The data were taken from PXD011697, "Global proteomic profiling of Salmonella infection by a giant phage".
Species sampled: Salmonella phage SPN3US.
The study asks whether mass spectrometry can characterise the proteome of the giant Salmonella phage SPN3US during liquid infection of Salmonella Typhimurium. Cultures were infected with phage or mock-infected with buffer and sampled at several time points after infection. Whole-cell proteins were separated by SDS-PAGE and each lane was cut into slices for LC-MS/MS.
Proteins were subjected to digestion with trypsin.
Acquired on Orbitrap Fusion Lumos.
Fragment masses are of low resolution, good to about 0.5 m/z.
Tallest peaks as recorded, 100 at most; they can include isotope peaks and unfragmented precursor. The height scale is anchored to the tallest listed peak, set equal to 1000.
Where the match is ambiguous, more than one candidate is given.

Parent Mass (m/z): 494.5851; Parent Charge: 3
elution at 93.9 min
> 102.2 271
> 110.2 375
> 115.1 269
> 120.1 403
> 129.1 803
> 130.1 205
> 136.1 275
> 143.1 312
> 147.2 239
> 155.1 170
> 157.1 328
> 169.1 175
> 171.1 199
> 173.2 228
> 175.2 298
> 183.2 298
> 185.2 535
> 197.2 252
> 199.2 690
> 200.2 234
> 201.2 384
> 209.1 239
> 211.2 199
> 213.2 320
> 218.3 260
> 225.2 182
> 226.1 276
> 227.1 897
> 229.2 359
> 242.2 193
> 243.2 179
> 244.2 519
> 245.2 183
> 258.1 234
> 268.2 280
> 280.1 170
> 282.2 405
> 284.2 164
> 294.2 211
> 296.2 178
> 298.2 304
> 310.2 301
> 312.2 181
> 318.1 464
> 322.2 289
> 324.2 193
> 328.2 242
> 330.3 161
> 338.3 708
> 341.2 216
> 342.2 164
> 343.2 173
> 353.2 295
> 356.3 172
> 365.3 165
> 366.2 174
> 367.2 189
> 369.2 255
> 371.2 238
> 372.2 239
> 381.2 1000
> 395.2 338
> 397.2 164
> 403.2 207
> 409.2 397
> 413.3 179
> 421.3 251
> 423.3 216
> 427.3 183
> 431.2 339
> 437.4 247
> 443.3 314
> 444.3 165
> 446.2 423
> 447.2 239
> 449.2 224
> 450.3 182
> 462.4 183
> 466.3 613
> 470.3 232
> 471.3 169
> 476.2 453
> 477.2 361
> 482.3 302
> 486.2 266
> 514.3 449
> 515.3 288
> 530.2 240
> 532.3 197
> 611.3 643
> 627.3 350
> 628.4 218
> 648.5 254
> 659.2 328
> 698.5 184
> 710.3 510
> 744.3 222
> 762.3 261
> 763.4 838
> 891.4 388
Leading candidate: SDDLVELVETYAK
ID confidence: confident, 99%
Mods: none
Formula: C65H104N14O25
Explained intensity: 19%
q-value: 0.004
Marked peaks: y1-H2O 129.1 | imm. Y 136.1 | y1 147.2 | y2 218.3 | b3 318.1 | b6++ 330.3 | y3 381.2 | a4 or y7-H2O++ 403.2 | b4 431.2 | y4 482.3 | b5 530.2 | y5 611.3 | b6 659.2 | y6 710.3